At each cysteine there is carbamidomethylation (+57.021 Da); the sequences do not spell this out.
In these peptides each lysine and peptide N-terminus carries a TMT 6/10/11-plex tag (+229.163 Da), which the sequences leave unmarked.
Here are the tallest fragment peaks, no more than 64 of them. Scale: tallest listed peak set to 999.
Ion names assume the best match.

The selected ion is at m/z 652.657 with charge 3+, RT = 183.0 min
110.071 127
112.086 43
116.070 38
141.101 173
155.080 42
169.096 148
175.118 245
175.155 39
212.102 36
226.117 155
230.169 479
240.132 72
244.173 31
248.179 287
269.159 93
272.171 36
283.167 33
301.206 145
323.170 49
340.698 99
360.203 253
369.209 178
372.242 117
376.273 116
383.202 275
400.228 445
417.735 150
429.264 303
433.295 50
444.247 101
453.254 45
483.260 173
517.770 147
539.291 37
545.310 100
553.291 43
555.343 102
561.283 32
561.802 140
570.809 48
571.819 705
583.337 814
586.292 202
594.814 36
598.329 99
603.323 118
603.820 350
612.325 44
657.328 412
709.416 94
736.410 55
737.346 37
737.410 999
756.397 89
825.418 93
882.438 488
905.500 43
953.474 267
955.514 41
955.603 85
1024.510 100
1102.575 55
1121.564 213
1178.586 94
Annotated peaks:
- 175.118: y1 +R
- 400.228: y3 +PQ
- 586.292: y5 +GE
- 657.328: y6 +A
- 756.397: y7 +V
- 301.206: b1 +A
- 372.242: b2 +A
- 429.264: b3 +G
- 583.337: b5 +PG
- 737.410: b7 +PG
- 905.500: b9 +PA
- 383.202: y3-NH3
- 825.418: y8-H3PO4
- 882.438: y9-H3PO4
- 953.474: y10-H3PO4
- 1024.510: y11-H3PO4
- 1121.564: y12-H3PO4
- 561.283: y12-H3PO4++
- 1178.586: y13-H3PO4
- 1102.575: b12-H3PO4
- 555.343: a5
- 709.416: a7
- 141.101: int. PA-CO
- 155.080: int. GP
- 169.096: int. PA
- 212.102: int. GPG
- 226.117: int. PQ
- 240.132: int. PAA
- 323.170: int. PGPA
- 112.086: R-NH3 immonium
- 230.169: whole tag
Peptide call: AAGPGPGPAAGS(ph)VAGEPQR
Estimated confidence: 0.99
Could also be: none found
Calculated monoisotopic mass: 1954.9465 Da
Bonds covered: 11 of 18
Observed mass: 1954.949 Da

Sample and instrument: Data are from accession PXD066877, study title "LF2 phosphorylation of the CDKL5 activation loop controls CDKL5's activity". Biological source: Chlamydomonas reinhardtii. Recorded for this sample: method: TMT 6-plex, Q Exactive Plus. Protein digestion was performed with trypsin. Fragmentation method: HCD.